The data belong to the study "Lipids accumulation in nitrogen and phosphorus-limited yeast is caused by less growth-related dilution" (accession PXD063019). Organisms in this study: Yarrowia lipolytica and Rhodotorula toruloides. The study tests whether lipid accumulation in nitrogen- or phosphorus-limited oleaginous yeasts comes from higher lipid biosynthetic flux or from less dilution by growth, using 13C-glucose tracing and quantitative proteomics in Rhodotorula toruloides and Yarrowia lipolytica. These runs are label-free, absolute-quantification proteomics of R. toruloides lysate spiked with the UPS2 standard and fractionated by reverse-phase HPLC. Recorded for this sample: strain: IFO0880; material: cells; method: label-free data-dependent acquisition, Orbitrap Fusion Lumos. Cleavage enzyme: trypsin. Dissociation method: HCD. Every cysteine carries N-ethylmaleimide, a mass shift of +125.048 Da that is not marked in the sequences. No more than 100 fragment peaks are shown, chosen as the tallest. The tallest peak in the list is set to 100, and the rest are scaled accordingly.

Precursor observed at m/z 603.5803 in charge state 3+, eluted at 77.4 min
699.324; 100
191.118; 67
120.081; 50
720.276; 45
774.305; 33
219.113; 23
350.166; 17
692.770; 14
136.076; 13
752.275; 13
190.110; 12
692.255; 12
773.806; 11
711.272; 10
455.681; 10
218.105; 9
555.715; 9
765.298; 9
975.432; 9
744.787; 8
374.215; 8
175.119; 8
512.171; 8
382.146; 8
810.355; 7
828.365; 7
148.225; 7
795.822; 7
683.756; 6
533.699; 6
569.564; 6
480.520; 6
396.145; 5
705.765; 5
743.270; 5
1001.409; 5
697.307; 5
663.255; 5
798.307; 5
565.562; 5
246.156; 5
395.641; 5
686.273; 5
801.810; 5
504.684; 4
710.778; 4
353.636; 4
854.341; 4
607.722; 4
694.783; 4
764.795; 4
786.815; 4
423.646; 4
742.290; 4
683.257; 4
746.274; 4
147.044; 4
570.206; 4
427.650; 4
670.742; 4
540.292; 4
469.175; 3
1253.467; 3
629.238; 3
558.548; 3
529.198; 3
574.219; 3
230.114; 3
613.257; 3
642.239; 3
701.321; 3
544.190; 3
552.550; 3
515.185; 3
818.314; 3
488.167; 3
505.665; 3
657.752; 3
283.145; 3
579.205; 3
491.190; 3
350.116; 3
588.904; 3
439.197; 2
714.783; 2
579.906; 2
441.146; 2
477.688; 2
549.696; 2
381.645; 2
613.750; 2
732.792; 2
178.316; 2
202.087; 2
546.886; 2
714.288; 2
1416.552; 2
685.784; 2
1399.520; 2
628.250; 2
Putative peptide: AFYGLTQFEPCQAR + an iron(III) ion in place of three protons (+52.911 Da) (site open)
Estimated probability: 0.90
Ions assigned:
175.119  y1
246.156  y2
374.215  y3
699.324  y5
350.166  y5++
441.146  y6++
629.238  y9++
685.784  y10++
714.288  y11++
795.822  y12++
579.906  y13+++
219.113  b2
439.197  b4
505.665  y7-H2O++
705.765  y11-NH3++
786.815  y12-H2O++
191.118  a2
230.114  int(TQ)
120.081  imm. F
136.076  imm. Y
714.783  y11++ 13C